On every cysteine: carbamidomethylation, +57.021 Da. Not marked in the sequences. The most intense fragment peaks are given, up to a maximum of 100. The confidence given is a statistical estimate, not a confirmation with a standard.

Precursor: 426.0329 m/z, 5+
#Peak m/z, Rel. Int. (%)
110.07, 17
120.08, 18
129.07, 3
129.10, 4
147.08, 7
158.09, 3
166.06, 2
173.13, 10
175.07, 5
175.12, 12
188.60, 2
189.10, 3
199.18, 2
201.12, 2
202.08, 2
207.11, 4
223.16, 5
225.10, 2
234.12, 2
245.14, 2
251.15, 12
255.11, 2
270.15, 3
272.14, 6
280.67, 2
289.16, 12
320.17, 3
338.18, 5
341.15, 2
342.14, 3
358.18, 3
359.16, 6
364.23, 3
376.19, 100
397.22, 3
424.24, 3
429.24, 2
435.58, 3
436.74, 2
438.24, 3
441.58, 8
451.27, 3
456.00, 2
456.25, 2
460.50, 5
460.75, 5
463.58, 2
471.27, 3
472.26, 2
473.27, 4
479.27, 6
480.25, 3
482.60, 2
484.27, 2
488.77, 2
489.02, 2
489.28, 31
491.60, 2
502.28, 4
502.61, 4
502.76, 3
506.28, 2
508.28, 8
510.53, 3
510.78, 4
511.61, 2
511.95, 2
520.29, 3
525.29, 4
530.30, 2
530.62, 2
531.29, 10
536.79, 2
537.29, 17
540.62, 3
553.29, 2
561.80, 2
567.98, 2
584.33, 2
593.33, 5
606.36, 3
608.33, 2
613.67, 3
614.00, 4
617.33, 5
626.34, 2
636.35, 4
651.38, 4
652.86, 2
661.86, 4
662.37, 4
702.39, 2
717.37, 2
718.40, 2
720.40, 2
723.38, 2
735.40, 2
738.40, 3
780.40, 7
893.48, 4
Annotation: 110.07 -> imm. H; 120.08 -> imm. F; 147.08 -> a2; 158.09 -> y1-NH3; 173.13 -> int SL-CO; 175.07 -> b2; 175.12 -> y1; 188.60 -> y3^2; 201.12 -> int SL; 202.08 -> int SN; 223.16 -> int LH-CO; 225.10 -> int SH; 245.14 -> y4^2; 251.15 -> int LH; 270.15 -> b3-H2O; 272.14 -> y2-NH3; 289.16 -> y2; 320.17 -> int SLH-H2O; 338.18 -> int SLH; 358.18 -> y3-H2O; 364.23 -> int LHL; 376.19 -> y3; 429.24 -> b8-H2O^2; 438.24 -> b8^2; 451.27 -> int SLHL; 463.58 -> y12^3; 471.27 -> y4-H2O; 489.28 -> y4; 502.76 -> b9^2; 520.29 -> b5-H2O; 553.29 -> b10^2; 567.98 -> y15^3; 608.33 -> b11-H2O^2; 613.67 -> y16^3; 614.00 -> y16^3 13C; 617.33 -> b11^2; 626.34 -> y11^2; 636.35 -> y5; 651.38 -> b6; 702.39 -> b13^2; 720.40 -> b7-H2O; 723.38 -> y6; 780.40 -> y7; 893.48 -> y8
Matches:
#1 SSLHLLSHETKIGSFLSNR (99%)
Mods: none | Elemental formula: C93H152N28O29 | Calculated mass: 2125.1280 Da | Error: +0.1 ppm | Share of listed intensity explained: 63% | Bonds covered: 16 of 18 | Protein: Centrosomal protein 43 (CEP43, O95684) | Protein positions: 215-233 | Order taken from the database: none

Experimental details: Organism of origin: Homo sapiens. Enzyme: trypsin. Which fragmentation method? HCD.